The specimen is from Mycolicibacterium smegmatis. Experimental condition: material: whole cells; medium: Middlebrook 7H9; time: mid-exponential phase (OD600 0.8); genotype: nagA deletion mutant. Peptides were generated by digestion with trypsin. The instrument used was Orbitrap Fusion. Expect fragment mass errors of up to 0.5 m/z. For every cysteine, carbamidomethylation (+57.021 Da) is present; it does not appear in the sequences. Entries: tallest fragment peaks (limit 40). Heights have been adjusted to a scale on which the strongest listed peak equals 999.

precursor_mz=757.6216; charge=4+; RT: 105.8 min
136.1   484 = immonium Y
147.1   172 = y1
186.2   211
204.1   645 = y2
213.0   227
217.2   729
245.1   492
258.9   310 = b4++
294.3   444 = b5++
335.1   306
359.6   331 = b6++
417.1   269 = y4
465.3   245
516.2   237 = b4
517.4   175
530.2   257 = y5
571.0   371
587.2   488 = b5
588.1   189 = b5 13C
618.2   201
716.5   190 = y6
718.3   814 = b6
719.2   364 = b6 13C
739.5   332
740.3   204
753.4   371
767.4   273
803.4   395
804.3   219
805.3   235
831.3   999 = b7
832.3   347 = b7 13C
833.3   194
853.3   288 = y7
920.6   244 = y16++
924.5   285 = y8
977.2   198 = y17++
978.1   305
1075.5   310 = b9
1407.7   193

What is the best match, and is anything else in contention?
RDPM(+15.99)AMLPFLGYNVGDYFAHWINVGK - 95%